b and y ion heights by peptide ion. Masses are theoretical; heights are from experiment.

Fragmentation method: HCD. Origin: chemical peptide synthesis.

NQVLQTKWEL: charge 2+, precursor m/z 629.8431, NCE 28
    132.102; 10.0 y1
    243.109; 100.0 b2
    261.145; 4.0 y2
    342.177; 63.0 b3
    447.224; 7.0 y3
    455.261; 11.0 b4
    459.258; 1.0 y7(2+)
    499.775; 3.0 b8(2+)
    564.296; 7.0 b9(2+)
    572.822; 1.0 y9(2+)
    575.319; 14.0 y4
    583.320; 4.0 b5
    676.366; 24.0 y5
    684.367; 7.0 b6
    804.425; 21.0 y6
    812.462; 5.0 b7
    917.509; 50.0 y7
    998.542; 18.0 b8
    1016.578; 35.0 y8
    1127.584; 8.0 b9

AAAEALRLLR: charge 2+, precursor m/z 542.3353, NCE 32
    143.081; 43.0 b2
    175.119; 100.0 y1
    214.119; 22.0 b3
    288.203; 8.0 y2
    335.740; 1.0 y5(2+)
    342.195; 2.0 b7(2+)
    343.161; 13.0 b4
    371.258; 53.0 y6(2+)
    398.737; 2.0 b8(2+)
    401.287; 14.0 y3
    414.198; 8.0 b5
    435.780; 4.0 y7(2+)
    471.298; 15.0 y8(2+)
    506.817; 14.0 y9(2+)
    527.282; 3.0 b6
    557.388; 2.0 y4
    670.472; 2.0 y5
    683.383; 13.0 b7
    741.509; 5.0 y6
    796.468; 13.0 b8
    870.552; 2.0 y7
    909.552; 44.0 b9
    941.589; 3.0 y8

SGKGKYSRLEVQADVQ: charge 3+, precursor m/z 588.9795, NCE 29
    147.076; 47.0 y1
    246.145; 9.0 y2
    273.156; 2.0 b3
    458.272; 1.0 b5
    553.801; 3.0 b10(2+)
    603.336; 6.0 b11(2+)
    667.365; 15.0 b12(2+)
    702.883; 10.0 b13(2+)
    760.397; 100.0 b14(2+)
    809.931; 41.0 b15(2+)
    810.939; 7.0 y14(2+)
    1106.595; 1.0 b10
    1205.664; 1.0 b11

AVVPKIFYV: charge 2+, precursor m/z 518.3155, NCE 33
    118.086; 17.0 y1
    171.113; 100.0 b2
    270.181; 16.0 b3
    281.150; 19.0 y2
    383.729; 18.0 y6(2+)
    428.218; 3.0 y3
    433.263; 2.0 y7(2+)
    541.302; 2.0 y4
    608.413; 4.0 b6
    669.397; 8.0 y5
    755.481; 9.0 b7
    766.450; 66.0 y6
    865.518; 16.0 y7
    918.545; 2.0 b8

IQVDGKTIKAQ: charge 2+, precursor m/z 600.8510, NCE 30
    147.076; 67.0 y1
    218.114; 23.0 y2
    242.150; 100.0 b2
    341.218; 13.0 b3
    346.208; 20.0 y3
    373.232; 3.0 y7(2+)
    430.745; 4.0 y8(2+)
    456.245; 5.0 b4
    459.293; 8.0 y4
    480.280; 25.0 y9(2+)
    527.816; 10.0 b10(2+)
    544.309; 28.0 y10(2+)
    560.340; 14.0 y5
    641.362; 3.0 b6
    688.435; 3.0 y6
    855.493; 6.0 b8
    860.484; 33.0 y8
    959.552; 64.0 y9
    983.588; 4.0 b9
    1054.625; 8.0 b10

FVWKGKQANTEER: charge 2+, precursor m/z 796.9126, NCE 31
    175.119; 15.0 y1
    247.144; 10.0 b2
    304.162; 16.0 y2
    433.223; 8.0 b3
    534.252; 4.0 y4
    561.318; 3.0 b4
    580.805; 38.0 y10(2+)
    618.340; 5.0 b5
    648.295; 5.0 y5
    673.844; 79.0 y11(2+)
    719.332; 20.0 y6
    723.378; 9.0 y12(2+)
    746.435; 3.0 b6
    847.390; 30.0 y7
    874.493; 4.0 b7
    975.485; 14.0 y8
    1032.507; 100.0 y9
    1160.602; 24.0 y10
    1289.664; 3.0 b11
    1346.681; 12.0 y11
    1418.706; 3.0 b12

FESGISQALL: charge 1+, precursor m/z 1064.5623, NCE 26
    245.186; 2.0 y2
    277.118; 8.0 b2
    316.223; 4.0 y3
    364.150; 5.0 b3
    421.172; 10.0 b4
    444.282; 12.0 y4
    531.314; 18.0 y5
    534.256; 25.0 b5
    621.288; 11.0 b6
    644.398; 2.0 y6
    701.419; 3.0 y7
    749.346; 24.0 b7
    788.451; 11.0 y8
    820.384; 100.0 b8
    917.494; 1.0 y9
    933.468; 59.0 b9

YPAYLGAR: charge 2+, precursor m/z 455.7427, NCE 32
    175.119; 6.0 y1
    261.123; 12.0 b2
    290.166; 1.0 y5(2+)
    303.178; 18.0 y3
    332.160; 17.0 b3
    374.211; 61.0 y7(2+)
    416.262; 27.0 y4
    579.325; 63.0 y5
    650.362; 100.0 y6
    747.415; 39.0 y7

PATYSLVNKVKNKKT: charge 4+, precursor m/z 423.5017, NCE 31
    120.066; 15.0 y1
    169.097; 27.0 b2
    245.653; 1.0 y4(2+)
    248.160; 19.0 y2
    270.145; 37.0 b3
    320.538; 1.0 y8(3+)
    353.561; 10.0 y9(3+)
    359.235; 3.0 y6(2+)
    376.255; 5.0 y3
    391.256; 5.0 y10(3+)
    420.266; 2.0 y11(3+)
    423.282; 14.0 y7(2+)
    433.208; 21.0 b4
    474.621; 3.0 y12(3+)
    480.303; 81.0 y8(2+)
    490.298; 9.0 y4
    520.240; 37.0 b5
    524.647; 4.0 b14(3+)
    529.838; 100.0 y9(2+)
    531.982; 2.0 y14(3+)
    586.380; 22.0 y10(2+)
    618.393; 16.0 y5
    629.896; 28.0 y11(2+)
    633.324; 10.0 b6
    711.427; 13.0 y12(2+)
    717.462; 17.0 y6
    845.557; 6.0 y7
    959.600; 5.0 y8

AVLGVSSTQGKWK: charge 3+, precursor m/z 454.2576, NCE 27
    147.113; 11.0 y1
    171.113; 45.0 b2
    284.197; 3.0 b3
    333.192; 15.0 y2
    341.218; 2.0 b4
    374.211; 3.0 y6(2+)
    417.727; 3.0 y7(2+)
    461.243; 33.0 y8(2+)
    510.777; 18.0 y9(2+)
    518.309; 8.0 y4
    539.288; 75.0 y10(2+)
    595.830; 100.0 y11(2+)
    614.351; 3.0 b7
    645.364; 4.0 y12(2+)
    646.367; 8.0 y5
    747.415; 10.0 y6
    834.447; 13.0 y7
    921.479; 32.0 y8
    1020.547; 2.0 y9
    1077.569; 6.0 y10

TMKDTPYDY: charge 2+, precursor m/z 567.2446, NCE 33
    182.081; 100.0 y1
    233.095; 13.0 b2
    297.108; 59.0 y2
    337.663; 8.0 b6(2+)
    361.190; 4.0 b3
    460.171; 4.0 y3
    476.217; 23.0 b4
    476.708; 3.0 b8(2+)
    557.224; 21.0 y4
    577.265; 47.0 b5
    658.272; 3.0 y5
    674.318; 6.0 b6
    837.381; 13.0 b7
    901.394; 27.0 y7
    952.408; 21.0 b8
    1032.434; 6.0 y8

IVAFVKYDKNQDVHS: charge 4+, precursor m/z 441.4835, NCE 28
    106.050; 5.0 y1
    213.160; 18.0 b2
    243.109; 19.0 y2
    284.197; 3.0 b3
    342.177; 17.0 y3
    350.156; 3.0 y6(2+)
    411.867; 2.0 y10(3+)
    414.204; 4.0 y7(2+)
    444.890; 7.0 y11(3+)
    457.204; 5.0 y4
    471.717; 3.0 y8(2+)
    493.912; 27.0 y12(3+)
    517.591; 100.0 y13(3+)
    550.614; 51.0 y14(3+)
    553.249; 15.0 y9(2+)
    585.263; 4.0 y5
    617.297; 22.0 y10(2+)
    666.831; 20.0 y11(2+)
    699.306; 5.0 y6
    740.365; 19.0 y12(2+)
    775.884; 12.0 y13(2+)
    827.401; 1.0 y7
    942.428; 2.0 y8
    1105.491; 3.0 y9

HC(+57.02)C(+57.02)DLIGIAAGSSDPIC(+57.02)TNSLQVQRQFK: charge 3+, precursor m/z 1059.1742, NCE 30
    147.113; 2.3 y1
    294.181; 4.7 y2
    298.097; 37.2 b2
    428.676; 4.7 b7(2+)
    485.218; 11.6 b8(2+)
    520.736; 14.0 b9(2+)
    573.154; 20.9 b4
    578.341; 4.7 y4
    674.870; 4.7 y11(2+)
    686.238; 34.9 b5
    706.399; 18.6 y5
    754.886; 20.9 y12(2+)
    799.323; 53.5 b6
    805.468; 16.3 y6
    856.344; 34.9 b7
    859.954; 100.0 y14(2+)
    917.467; 11.6 y15(2+)
    933.526; 20.9 y7
    969.428; 34.9 b8
    1033.010; 14.0 y18(2+)
    1040.465; 23.3 b9
    1068.529; 7.0 y19(2+)
    1104.047; 30.2 y20(2+)
    1111.502; 11.6 b10
    1133.643; 11.6 y9
    1189.100; 30.2 y22(2+)
    1245.642; 4.7 y23(2+)
    1247.686; 11.6 y10
    1255.556; 4.7 b12
    1348.733; 16.3 y11
    1359.698; 4.7 y25(2+)
    1457.615; 20.9 b14
    1508.764; 18.6 y12
    1718.901; 11.6 y14